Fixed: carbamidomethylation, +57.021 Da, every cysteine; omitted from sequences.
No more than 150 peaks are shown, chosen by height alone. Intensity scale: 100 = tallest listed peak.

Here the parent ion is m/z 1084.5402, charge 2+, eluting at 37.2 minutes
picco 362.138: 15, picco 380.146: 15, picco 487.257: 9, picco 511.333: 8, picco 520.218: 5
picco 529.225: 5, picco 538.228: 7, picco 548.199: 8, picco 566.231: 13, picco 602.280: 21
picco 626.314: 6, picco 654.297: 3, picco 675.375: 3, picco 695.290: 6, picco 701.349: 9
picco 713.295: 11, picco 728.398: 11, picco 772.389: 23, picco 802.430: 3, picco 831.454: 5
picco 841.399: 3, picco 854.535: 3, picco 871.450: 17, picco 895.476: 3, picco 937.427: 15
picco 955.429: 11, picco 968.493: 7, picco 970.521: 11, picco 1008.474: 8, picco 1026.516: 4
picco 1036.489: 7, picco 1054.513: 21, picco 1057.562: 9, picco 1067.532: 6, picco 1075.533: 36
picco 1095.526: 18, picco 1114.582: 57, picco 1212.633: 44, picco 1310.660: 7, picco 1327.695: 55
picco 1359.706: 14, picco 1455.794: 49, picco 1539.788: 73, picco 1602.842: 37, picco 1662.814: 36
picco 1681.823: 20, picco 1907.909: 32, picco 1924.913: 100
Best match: ESYWFKNVGSVVAVDQDPK, 0.99
Formula: C99H146N24O31
Calculated monoisotopic mass: 2167.0586 Da
Precursor neutral mass: 2167.066 Da
What each peak is: b3-H2O at 362.14, b3 at 380.15, y4 at 487.26, b4 at 566.23, y5 at 602.28, b5-H2O at 695.29, y6 at 701.35, b5 at 713.30, y14++ at 728.40, y7 at 772.39, b6 at 841.40, y8 at 871.45, b7-H2O at 937.43, b7 at 955.43, y9 at 970.52, a8 at 1026.52, b8-H2O at 1036.49, b8 at 1054.51, y10 at 1057.56, precursor-H2O++ at 1075.53, y11 at 1114.58, y13-NH3 at 1310.66, y13 at 1327.70, y14 at 1455.79, y15 at 1602.84, b15 at 1681.82, b17-NH3 at 1907.91, b17 at 1924.91

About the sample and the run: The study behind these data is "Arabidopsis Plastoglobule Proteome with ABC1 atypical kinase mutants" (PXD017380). This sample is of Arabidopsis thaliana origin. Sample details: strain: Col-0; time: 2.5 weeks growth; medium: soil, 16 hour photoperiod. The proteins had been digested by trypsin. Tandem mass spectra were obtained on Q Exactive.